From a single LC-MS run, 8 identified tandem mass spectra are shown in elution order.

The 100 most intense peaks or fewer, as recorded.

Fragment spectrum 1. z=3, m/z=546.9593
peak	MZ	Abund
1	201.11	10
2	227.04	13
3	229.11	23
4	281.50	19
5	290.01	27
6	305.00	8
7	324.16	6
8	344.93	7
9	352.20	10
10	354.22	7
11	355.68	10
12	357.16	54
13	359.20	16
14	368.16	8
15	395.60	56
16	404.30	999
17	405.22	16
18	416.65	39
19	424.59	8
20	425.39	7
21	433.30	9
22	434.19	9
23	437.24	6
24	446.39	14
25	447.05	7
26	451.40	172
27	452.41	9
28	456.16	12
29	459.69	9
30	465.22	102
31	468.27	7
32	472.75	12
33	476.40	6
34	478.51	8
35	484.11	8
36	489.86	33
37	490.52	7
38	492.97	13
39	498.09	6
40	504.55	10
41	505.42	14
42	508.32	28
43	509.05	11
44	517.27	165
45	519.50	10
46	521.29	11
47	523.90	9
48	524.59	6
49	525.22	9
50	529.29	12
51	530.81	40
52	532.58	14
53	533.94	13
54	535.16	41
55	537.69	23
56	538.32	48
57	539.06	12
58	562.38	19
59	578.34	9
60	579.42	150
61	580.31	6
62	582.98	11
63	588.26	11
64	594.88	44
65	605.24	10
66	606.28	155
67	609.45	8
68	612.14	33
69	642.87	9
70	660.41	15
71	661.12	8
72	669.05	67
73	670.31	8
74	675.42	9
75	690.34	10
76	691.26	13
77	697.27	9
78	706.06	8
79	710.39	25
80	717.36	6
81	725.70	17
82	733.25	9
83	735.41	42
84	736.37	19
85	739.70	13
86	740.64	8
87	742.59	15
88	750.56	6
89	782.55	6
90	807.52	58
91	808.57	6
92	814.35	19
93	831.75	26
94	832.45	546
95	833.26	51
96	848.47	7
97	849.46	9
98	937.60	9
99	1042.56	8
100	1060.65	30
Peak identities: 451.40: y1 +K(tmtpro); 579.42: y2 +Q; 710.39: y3 +M; 807.52: y4 +P; 404.30: y4++; 517.27: y6++ +PE; 606.28: b3 +(tmtpro)-DGE; 832.45: b5 +PE; 416.65: b5++; 465.22: b6++ +P; 1060.65: b7 +M; 530.81: b7++; 594.88: b8++ +Q; 508.32: y6-H2O++; 452.41: y1 M+1; 580.31: y2 M+1; 808.57: y4 M+1; 833.26: b5 M+1
Leading candidate: (tmtpro)-DGEPEPMQK(tmtpro)
Probability: 0.99
Matched intensity: 69%
Bonds covered: 5 of 8
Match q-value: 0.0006

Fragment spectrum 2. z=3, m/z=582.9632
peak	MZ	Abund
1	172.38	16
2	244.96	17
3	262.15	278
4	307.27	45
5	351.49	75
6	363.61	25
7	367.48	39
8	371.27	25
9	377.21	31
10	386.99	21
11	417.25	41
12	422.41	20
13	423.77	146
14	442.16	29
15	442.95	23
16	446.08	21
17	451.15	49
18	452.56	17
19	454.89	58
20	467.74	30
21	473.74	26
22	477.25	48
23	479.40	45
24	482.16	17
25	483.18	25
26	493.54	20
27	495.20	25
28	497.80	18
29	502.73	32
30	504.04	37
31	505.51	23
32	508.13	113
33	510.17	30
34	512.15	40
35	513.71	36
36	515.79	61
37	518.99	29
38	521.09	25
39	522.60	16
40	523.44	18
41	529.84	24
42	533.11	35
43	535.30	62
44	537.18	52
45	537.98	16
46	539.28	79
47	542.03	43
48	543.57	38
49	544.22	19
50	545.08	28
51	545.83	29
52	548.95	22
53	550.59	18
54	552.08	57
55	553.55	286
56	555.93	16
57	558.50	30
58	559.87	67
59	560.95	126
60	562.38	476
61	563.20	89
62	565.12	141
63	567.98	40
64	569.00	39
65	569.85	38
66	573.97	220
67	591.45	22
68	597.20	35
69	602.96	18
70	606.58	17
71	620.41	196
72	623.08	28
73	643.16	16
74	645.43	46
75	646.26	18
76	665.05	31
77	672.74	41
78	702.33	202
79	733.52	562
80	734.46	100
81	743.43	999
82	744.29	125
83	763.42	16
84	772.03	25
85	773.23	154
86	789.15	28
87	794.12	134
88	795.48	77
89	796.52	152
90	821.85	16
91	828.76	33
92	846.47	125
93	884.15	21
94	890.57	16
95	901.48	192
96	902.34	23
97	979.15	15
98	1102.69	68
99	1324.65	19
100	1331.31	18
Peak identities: 262.15: y2 +SR; 377.21: y3 +D; 645.43: y5 +HM; 702.33: y6 +G; 773.23: y7 +A; 901.48: y8 +Q; 733.52: b4; 846.47: b5 +I; 423.77: b5++; 1102.69: b8 +QAG; 743.43: b11++ +HMD; 508.13: y4 or y9++; 620.41: b3 or b9++; 646.26: y5 M+1; 734.46: b4 M+1; 902.34: y8 M+1
Leading candidate: (tmtpro)-DAELIQAGHMDSR
Probability: 0.99
Matched intensity: 44%
Bonds covered: 7 of 12
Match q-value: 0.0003

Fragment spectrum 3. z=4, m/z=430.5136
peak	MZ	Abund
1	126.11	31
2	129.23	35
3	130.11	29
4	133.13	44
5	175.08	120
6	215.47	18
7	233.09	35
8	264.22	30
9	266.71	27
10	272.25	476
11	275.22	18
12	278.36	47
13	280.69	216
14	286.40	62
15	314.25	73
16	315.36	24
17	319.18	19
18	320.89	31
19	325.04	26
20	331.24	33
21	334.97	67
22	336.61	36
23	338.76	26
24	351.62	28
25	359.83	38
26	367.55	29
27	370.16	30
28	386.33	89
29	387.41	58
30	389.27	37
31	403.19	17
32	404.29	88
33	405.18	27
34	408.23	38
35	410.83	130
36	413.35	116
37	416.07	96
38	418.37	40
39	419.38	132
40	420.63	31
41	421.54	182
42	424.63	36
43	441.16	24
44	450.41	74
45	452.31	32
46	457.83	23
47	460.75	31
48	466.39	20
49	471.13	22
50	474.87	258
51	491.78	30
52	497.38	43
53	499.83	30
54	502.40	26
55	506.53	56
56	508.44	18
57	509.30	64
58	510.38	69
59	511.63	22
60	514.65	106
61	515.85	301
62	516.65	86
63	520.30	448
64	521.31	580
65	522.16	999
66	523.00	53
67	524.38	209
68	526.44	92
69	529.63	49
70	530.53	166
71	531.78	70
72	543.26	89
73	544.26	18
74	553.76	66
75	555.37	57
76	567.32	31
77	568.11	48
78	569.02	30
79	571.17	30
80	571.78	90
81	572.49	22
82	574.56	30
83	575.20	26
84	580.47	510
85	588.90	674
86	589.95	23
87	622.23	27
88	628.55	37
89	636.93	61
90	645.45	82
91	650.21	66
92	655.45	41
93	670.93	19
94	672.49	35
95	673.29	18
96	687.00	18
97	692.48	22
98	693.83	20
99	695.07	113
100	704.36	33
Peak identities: 175.08: y1 +R; 331.24: y2 +R; 543.26: y4 +LV; 272.25: y4++; 386.33: y6++ +VE; 580.47: y9++ +PYQ; 404.29: b1 +(tmtpro)-V; 280.69: b2++ +R; 410.83: b4++ +PY; 474.87: b5++ +Q; 524.38: b6++ +V; 588.90: b7++ +E; 645.45: b8++ +L; 695.07: b9++ +V; 405.18: b1 M+1; 544.26: y4 M+1
Leading candidate: (tmtpro)-VRPYQVELVRR
Probability: 0.99
Matched intensity: 34%
Bonds covered: 9 of 10
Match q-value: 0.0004

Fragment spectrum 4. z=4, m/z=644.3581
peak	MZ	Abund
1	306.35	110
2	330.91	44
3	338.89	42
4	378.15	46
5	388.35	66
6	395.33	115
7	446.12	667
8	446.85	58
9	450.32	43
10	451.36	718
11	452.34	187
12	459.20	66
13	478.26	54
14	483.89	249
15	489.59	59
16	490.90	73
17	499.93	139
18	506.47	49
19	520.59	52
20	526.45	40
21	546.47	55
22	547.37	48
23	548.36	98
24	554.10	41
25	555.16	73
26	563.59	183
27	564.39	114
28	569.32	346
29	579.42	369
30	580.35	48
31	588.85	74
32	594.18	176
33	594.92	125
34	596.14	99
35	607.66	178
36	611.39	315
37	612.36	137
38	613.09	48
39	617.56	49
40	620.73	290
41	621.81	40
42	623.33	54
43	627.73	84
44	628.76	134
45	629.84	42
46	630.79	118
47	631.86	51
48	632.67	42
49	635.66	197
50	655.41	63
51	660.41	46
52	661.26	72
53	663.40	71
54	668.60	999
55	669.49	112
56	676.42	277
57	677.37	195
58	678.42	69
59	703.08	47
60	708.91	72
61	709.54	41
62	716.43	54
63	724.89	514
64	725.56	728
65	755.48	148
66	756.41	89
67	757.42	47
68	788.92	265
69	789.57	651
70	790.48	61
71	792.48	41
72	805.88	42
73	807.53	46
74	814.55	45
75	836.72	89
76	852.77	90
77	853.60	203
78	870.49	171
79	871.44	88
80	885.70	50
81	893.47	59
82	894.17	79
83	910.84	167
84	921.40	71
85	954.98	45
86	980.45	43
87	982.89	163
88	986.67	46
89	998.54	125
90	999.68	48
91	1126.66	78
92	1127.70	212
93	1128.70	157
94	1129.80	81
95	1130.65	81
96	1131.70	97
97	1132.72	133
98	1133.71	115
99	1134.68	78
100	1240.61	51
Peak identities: 451.36: y1 +K(tmtpro); 611.39: y2 +C(cam); 306.35: y2++; 755.48: y4 +SG; 870.49: y5 +D; 998.54: y6 +Q; 499.93: y6++; 1126.66: y7 +Q; 620.73: y8++ +I; 836.72: y9++ +K(tmtpro); 548.36: b3 +(tmtpro)-GGE; 676.42: b4 +Q; 668.60: b7++ +INK(tmtpro); 724.89: b8++ +I; 788.92: b9++ +Q; 910.84: b11++ +QD; 982.89: b13++ +SG; 452.34: y1 M+1; 612.36: y2 M+1; 756.41: y4 M+1; 871.44: y5 M+1; 999.68: y6 M+1
Leading candidate: (tmtpro)-GGEQINK(tmtpro)IQQDSGC(cam)K(tmtpro)
Probability: 0.99
Matched intensity: 37%
Bonds covered: 10 of 14
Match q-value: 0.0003

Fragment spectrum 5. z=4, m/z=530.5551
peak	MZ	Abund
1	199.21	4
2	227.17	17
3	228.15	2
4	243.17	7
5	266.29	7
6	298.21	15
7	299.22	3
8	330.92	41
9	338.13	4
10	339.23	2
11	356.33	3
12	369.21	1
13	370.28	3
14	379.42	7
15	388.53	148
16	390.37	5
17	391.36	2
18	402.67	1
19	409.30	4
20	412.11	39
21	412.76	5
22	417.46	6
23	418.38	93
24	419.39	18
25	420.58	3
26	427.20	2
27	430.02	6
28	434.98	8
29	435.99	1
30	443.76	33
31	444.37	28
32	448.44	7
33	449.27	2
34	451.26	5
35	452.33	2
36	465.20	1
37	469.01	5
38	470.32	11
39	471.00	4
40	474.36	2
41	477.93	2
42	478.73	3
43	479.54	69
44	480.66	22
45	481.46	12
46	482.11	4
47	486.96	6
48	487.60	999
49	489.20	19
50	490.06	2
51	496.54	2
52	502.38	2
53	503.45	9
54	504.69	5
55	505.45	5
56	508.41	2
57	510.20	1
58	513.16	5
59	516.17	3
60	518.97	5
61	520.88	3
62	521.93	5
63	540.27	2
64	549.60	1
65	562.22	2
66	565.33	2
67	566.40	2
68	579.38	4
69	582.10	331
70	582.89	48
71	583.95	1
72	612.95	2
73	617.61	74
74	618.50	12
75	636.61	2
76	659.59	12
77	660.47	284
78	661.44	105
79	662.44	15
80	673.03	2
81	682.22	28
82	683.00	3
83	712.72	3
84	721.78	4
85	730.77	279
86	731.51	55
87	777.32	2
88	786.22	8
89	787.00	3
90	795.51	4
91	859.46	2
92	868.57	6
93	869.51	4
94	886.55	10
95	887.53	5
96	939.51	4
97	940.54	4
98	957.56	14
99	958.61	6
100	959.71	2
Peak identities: 582.10: y10++; 388.53: y10+++; 617.61: y11++ +A; 412.11: y11+++; 682.22: y12++ +E; 730.77: y13++ +P; 487.60: y13+++; 418.38: b1 +(tmtpro)-L; 660.47: b3 +LE; 330.92: b3++; 443.76: b5++ +PE; 479.54: b6++ +A; 419.39: b1 M+1; 661.44: b3 M+1
Leading candidate: (tmtpro)-LLEPEAPGLC(cam)RPPLPR
Probability: 0.90
Matched intensity: 82%
Bonds covered: 5 of 15
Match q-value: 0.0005

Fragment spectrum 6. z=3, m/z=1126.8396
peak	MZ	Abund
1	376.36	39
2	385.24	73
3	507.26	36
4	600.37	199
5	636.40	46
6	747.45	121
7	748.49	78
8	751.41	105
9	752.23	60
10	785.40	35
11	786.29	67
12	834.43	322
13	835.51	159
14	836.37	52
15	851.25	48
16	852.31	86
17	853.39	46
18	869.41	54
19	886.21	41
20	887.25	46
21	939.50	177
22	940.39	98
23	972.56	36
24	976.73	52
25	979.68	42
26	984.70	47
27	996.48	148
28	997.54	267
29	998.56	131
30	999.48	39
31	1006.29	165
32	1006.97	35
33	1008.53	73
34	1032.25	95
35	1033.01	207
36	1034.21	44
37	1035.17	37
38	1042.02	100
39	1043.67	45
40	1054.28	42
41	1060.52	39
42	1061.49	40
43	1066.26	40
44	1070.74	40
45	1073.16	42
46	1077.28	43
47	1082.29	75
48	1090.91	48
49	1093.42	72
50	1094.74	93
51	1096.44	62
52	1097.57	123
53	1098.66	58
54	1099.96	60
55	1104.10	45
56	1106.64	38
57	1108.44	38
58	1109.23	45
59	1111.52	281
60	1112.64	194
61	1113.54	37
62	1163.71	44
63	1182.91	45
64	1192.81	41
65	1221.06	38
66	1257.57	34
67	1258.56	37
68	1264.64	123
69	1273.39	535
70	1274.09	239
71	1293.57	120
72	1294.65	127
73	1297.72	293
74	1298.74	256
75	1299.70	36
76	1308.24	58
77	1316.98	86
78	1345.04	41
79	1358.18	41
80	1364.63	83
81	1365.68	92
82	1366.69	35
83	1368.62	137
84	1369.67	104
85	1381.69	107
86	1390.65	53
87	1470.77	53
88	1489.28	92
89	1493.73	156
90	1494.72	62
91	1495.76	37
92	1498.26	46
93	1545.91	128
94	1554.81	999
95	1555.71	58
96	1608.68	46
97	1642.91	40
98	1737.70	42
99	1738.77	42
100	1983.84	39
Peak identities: 385.24: y3 +LPR; 600.37: y5 +SQ; 747.45: y6 +F; 834.43: y7 +S; 997.54: y8 +Y; 1111.52: y9 +N; 1297.72: y10 +W; 1368.62: y11 +A; 1043.67: y18++; 376.36: b1 +(tmtpro)-A; 507.26: b2 +M; 636.40: b3 +E; 751.41: b4 +D; 852.31: b5 +T; 939.50: b6 +S; 996.48: b7 +G; 1293.57: b10 +EPA; 1364.63: b11 +A; 1493.73: b12 +E; 1608.68: b13 +D; 1737.70: b14 +E; 869.41: b14++; 1006.29: b17++ +GDT; 1273.39: b21++; 1316.98: b22++ +S; 1097.57: a8; 752.23: b4 M+1; 835.51: y7 M+1; 853.39: b5 M+1; 940.39: b6 M+1; 998.56: y8 M+1; 1112.64: y9 M+1; 1298.74: y10 M+1; 1369.67: y11 M+1; 1494.72: b12 M+1; 1738.77: b14 M+1
Leading candidate: (tmtpro)-AMEDTSGEPAAEDEGDTAWNYSFSQLPR
Probability: 0.99
Matched intensity: 51%
Bonds covered: 20 of 27
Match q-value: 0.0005

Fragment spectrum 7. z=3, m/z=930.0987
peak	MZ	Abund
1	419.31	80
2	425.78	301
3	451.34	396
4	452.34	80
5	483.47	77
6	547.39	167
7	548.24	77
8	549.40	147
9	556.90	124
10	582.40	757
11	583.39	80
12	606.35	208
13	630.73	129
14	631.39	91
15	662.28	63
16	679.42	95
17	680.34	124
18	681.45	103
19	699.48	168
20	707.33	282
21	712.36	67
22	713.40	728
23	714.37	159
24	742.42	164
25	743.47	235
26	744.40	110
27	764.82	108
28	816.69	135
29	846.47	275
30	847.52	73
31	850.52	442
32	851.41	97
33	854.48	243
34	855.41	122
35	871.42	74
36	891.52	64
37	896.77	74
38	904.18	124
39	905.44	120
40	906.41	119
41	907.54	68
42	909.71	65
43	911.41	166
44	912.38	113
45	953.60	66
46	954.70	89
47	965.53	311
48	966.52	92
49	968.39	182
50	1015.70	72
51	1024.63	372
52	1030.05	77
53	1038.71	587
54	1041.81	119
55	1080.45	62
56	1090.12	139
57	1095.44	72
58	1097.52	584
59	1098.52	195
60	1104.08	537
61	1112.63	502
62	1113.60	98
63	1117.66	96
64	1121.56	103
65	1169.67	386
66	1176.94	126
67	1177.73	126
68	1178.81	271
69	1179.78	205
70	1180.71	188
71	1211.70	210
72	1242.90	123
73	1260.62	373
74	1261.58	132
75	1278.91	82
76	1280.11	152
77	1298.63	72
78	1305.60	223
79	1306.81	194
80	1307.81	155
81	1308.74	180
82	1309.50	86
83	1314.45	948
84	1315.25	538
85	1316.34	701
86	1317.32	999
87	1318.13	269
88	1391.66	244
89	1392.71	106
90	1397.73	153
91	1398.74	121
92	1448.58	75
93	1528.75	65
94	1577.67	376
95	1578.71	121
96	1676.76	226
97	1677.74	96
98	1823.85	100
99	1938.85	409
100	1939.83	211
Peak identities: 451.34: y1 +K(tmtpro); 582.40: y2 +M; 713.40: y3 +M; 850.52: y4 +H; 425.78: y4++; 965.53: y5 +D; 483.47: y5++; 1112.63: y6 +F; 556.90: y6++; 1211.70: y7 +V; 606.35: y7++; 1397.73: y9 +GE; 699.48: y9++; 1528.75: y10 +M; 764.82: y10++; 846.47: y11++ +Y; 1041.81: y15++; 1121.56: y16++ +C(cam); 419.31: b1 +(tmtpro)-N; 547.39: b2 +Q; 707.33: b3 +C(cam); 854.48: b4 +F; 1097.52: b7 +GGE; 549.40: b7++; 1260.62: b8 +Y; 1391.66: b9 +M; 1448.58: b10 +G; 1577.67: b11 +E; 1676.76: b12 +V; 1823.85: b13 +F; 1938.85: b14 +D; 1038.71: b15++ +H; 1104.08: b16++ +M; 1169.67: b17++ +M; 1080.45: b7-NH3; 679.42: a3; 911.41: b5 or y12++; 968.39: b6 or y14++; 452.34: y1 M+1; 548.24: b2 M+1; 583.39: y2 M+1; 714.37: y3 M+1; 851.41: y4 M+1; 855.41: b4 M+1; 966.52: y5 M+1; 1098.52: b7 M+1; 1113.60: y6 M+1; 1261.58: b8 M+1; 1392.71: b9 M+1; 1398.74: y9 M+1; 1578.71: b11 M+1; 1677.74: b12 M+1; 1939.83: b14 M+1
Leading candidate: (tmtpro)-NQC(cam)FGGEYMGEVFDHMMK(tmtpro)
Probability: 0.99
Matched intensity: 58%
Bonds covered: 15 of 17
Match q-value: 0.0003

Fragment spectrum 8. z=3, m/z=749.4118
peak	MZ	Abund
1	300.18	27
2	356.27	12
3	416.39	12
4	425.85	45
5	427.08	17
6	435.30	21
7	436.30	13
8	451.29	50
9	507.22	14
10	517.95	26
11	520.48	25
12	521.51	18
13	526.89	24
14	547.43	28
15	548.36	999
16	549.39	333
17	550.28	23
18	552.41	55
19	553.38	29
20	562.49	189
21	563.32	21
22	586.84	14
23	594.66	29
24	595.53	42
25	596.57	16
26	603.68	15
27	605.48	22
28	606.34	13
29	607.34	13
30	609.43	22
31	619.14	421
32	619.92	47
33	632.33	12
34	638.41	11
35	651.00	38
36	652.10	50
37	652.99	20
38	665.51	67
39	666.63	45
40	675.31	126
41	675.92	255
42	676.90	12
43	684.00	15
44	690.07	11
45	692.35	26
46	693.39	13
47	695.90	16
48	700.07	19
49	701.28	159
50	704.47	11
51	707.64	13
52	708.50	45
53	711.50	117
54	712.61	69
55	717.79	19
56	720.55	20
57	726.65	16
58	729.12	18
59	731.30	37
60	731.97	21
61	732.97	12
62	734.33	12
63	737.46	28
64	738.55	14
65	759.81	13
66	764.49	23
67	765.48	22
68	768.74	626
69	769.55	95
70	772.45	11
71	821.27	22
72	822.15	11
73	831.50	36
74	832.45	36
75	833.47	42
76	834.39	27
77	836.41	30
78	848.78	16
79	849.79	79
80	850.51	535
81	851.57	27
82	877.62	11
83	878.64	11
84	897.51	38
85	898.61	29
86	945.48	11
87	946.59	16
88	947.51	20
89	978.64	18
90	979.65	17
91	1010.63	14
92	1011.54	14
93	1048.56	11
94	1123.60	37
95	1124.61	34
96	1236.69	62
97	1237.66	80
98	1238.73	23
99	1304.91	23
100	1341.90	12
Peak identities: 451.29: y1 +K(tmtpro); 548.36: y2 +P; 711.50: y3 +Y; 897.51: y5 +EG; 737.46: b4; 850.51: b5 +L; 526.89: b7++ +SD; 1236.69: b9 +AI; 619.14: b9++; 675.31: b10++ +L; 768.74: b12++ +EG; 832.45: b5-H2O; 562.49: y7++ or b8++; 549.39: y2 M+1; 712.61: y3 M+1; 738.55: b4 M+1; 851.57: b5 M+1
Leading candidate: (tmtpro)-MATELSDAILEGYPK(tmtpro)
Probability: 0.99
Matched intensity: 60%
Bonds covered: 8 of 14
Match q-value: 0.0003

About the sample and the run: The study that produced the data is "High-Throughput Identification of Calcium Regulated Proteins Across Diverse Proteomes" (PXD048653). Organism(s): Homo sapiens. For digestion, trypsin was used. Spectra were acquired by CID fragmentation; the instrument was Orbitrap Eclipse. Fragments were measured at unit resolution, so match them within 0.5 m/z.